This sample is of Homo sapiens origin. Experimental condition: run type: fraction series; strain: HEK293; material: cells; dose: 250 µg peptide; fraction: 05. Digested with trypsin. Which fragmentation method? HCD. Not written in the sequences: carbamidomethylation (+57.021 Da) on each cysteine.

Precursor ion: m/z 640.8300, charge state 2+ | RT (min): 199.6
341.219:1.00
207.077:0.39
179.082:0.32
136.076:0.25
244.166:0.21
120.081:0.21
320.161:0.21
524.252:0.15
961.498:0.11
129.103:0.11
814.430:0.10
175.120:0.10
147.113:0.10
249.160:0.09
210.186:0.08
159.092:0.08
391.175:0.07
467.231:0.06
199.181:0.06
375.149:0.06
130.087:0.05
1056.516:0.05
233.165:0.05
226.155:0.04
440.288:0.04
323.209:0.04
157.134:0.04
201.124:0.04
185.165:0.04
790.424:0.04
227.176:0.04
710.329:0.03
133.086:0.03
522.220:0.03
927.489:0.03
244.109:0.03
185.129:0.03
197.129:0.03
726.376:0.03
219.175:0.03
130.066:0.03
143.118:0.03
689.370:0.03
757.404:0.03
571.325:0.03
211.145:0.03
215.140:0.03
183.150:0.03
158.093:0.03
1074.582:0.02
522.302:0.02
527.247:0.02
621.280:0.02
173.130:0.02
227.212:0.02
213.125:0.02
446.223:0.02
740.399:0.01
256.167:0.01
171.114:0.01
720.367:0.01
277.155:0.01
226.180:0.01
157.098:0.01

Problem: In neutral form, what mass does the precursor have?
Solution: Computed: 1279.645 Da. Method: (m/z − 1.00728) × 2.

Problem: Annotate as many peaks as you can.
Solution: 147.113 -> y1 +K, 244.166 -> y2 +P, 341.219 -> y3 +P, 440.288 -> y4 +V, 571.325 -> y5 +M, 757.404 -> y6 +W, 814.430 -> y7 +G, 961.498 -> y8 +F, 1074.582 -> y9 +L, 207.077 -> b1 +(+43.01)-Y, 320.161 -> b2 +L, 467.231 -> b3 +F, 524.252 -> b4 +G, 710.329 -> b5 +W, 129.103 -> y1-H2O, 130.087 -> y1-NH3, 226.155 -> y2-H2O, 323.209 -> y3-H2O, 179.082 -> a1, 197.129 -> internal VP, 244.109 -> internal GW, 375.149 -> internal GWM, 391.175 -> internal FGW, 522.220 -> internal FGWM, 120.081 -> imm. F, 136.076 -> imm. Y, 159.092 -> imm. W

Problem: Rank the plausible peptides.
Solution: {"(+43.01)-YLFGWMVPPK": "99%"}

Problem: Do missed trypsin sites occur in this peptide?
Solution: No.